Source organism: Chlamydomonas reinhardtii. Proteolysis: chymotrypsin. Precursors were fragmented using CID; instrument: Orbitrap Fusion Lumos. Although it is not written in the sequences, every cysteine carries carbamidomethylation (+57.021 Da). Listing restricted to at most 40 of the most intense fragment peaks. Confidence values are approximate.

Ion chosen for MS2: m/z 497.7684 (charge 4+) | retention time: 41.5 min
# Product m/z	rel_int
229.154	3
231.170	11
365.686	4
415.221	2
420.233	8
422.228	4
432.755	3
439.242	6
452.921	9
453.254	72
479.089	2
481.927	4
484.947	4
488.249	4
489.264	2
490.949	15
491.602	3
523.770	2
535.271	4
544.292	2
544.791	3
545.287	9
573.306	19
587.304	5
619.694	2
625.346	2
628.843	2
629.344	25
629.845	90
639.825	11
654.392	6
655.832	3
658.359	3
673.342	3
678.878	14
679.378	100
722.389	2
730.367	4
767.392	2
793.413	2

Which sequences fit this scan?
FRVREGDSVVIGQCRPL
Confidence: 0.99
Other candidates: none close

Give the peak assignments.
  229.154 y2
  365.686 y6^2
  420.233 b11^3
  422.228 y7^2
  439.242 b12^3
  481.927 b13^3
  523.770 b9^2
  535.271 b14^3
  545.287 y4
  573.306 b10^2
  587.304 b15^3
  629.845 b11^2
  658.359 b12^2
  673.342 y5
  722.389 b13^2
  730.367 y6
  793.413 y14^2